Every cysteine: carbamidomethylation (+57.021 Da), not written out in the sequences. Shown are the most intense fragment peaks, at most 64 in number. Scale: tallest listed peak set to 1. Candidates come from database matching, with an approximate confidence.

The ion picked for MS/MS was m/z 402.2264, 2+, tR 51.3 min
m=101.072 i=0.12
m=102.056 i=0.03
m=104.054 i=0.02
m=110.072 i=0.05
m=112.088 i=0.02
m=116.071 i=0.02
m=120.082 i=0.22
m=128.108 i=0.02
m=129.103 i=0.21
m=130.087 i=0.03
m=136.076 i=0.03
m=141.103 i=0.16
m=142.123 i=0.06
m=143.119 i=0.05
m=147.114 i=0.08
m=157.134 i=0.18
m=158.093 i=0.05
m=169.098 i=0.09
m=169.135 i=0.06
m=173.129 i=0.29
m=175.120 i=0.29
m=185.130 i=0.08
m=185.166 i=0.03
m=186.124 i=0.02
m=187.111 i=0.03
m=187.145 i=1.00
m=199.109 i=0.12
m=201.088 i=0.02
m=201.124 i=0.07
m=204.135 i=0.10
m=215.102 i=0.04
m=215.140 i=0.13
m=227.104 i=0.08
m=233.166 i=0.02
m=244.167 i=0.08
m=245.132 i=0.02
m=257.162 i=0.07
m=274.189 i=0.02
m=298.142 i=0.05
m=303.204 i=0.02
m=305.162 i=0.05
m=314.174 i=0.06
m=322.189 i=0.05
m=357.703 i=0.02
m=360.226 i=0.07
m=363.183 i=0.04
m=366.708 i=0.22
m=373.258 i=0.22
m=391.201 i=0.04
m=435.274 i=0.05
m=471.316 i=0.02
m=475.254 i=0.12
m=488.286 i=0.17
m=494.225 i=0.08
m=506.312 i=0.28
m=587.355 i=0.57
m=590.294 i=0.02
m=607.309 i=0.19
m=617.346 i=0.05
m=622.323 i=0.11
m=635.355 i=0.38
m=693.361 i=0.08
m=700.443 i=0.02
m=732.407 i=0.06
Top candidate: APEALFR
Conf.: confident, 99%
Alternatives: none
Modified residues: none; Molecular formula: C37H58N10O10; Bonds covered: 6 of 6; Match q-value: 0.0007; Measured neutral mass: 802.438 Da; Order not shown by the fragments: none
Marked peaks:
m=101.072 i=0.12 = ?
m=102.056 i=0.03 = imm. E
m=104.054 i=0.02 = ?
m=110.072 i=0.05 = ?
m=112.088 i=0.02 = imm. R-NH3
m=116.071 i=0.02 = ?
m=120.082 i=0.22 = imm. F
m=128.108 i=0.02 = ?
m=129.103 i=0.21 = ?
m=130.087 i=0.03 = ?
m=136.076 i=0.03 = ?
m=141.103 i=0.16 = a2
m=142.123 i=0.06 = ?
m=143.119 i=0.05 = ?
m=147.114 i=0.08 = ?
m=157.134 i=0.18 = ?
m=158.093 i=0.05 = y1-NH3
m=169.098 i=0.09 = b2
m=169.135 i=0.06 = ?
m=173.129 i=0.29 = ?
m=175.120 i=0.29 = y1
m=185.130 i=0.08 = ?
m=185.166 i=0.03 = ?
m=186.124 i=0.02 = ?
m=187.111 i=0.03 = ?
m=187.145 i=1.00 = ?
m=199.109 i=0.12 = ?
m=201.088 i=0.02 = ?
m=201.124 i=0.07 = ?
m=204.135 i=0.10 = ?
m=215.102 i=0.04 = ?
m=215.140 i=0.13 = ?
m=227.104 i=0.08 = ?
m=233.166 i=0.02 = ?
m=244.167 i=0.08 = ?
m=245.132 i=0.02 = ?
m=257.162 i=0.07 = ?
m=274.189 i=0.02 = ?
m=298.142 i=0.05 = b3
m=303.204 i=0.02 = ?
m=305.162 i=0.05 = y2-NH3
m=314.174 i=0.06 = internal EAL
m=322.189 i=0.05 = y2
m=357.703 i=0.02 = y6-H2O 2+
m=360.226 i=0.07 = ?
m=363.183 i=0.04 = ?
m=366.708 i=0.22 = y6 2+
m=373.258 i=0.22 = ?
m=391.201 i=0.04 = ?
m=435.274 i=0.05 = y3
m=471.316 i=0.02 = ?
m=475.254 i=0.12 = ?
m=488.286 i=0.17 = ?
m=494.225 i=0.08 = ?
m=506.312 i=0.28 = y4
m=587.355 i=0.57 = ?
m=590.294 i=0.02 = ?
m=607.309 i=0.19 = ?
m=617.346 i=0.05 = y5-H2O
m=622.323 i=0.11 = ?
m=635.355 i=0.38 = y5
m=693.361 i=0.08 = ?
m=700.443 i=0.02 = ?
m=732.407 i=0.06 = y6

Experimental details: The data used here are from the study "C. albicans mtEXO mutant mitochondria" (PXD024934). The sample is from Candida albicans. Recorded for this sample: material: isolated mitochondria; extract: FASP trypsin digest. Digest: trypsin. Instrument: LTQ Orbitrap Elite (fragmentation by HCD).